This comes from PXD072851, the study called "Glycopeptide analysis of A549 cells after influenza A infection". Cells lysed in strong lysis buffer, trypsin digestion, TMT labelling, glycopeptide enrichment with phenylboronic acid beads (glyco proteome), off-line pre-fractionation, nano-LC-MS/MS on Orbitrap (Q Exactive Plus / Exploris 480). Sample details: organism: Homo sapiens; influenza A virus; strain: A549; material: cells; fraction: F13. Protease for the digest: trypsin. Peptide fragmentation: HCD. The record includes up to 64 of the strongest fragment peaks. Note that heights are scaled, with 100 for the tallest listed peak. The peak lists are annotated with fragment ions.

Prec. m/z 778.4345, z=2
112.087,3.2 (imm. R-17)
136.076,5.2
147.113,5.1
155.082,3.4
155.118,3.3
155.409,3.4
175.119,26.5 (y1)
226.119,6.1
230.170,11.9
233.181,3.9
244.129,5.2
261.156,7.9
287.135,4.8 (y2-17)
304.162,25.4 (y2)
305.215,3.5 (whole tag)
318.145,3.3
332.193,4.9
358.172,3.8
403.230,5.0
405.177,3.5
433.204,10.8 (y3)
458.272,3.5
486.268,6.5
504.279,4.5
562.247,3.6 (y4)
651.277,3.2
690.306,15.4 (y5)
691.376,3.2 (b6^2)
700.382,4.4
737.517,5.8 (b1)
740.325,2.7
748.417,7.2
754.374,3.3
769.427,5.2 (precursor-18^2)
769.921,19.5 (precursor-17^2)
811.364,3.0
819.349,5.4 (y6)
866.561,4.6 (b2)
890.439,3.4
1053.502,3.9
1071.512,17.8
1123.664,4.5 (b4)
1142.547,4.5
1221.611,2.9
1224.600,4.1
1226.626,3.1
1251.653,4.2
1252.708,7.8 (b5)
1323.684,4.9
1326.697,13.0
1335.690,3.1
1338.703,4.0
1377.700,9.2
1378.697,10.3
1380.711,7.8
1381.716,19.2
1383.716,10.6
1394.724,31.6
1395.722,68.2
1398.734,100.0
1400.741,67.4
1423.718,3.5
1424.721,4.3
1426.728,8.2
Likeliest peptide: [TMTpro]-K[TMTpro]EQEEER - 0.98
PTMs: a TMTpro tag on the N-terminus and a TMTpro tag on K1
Elemental formula: C53[13C]14H112N14[15N]4O23
Calculated monoisotopic mass: 1554.8499 Da
Cleavages seen: 6 of 6
Species: Homo sapiens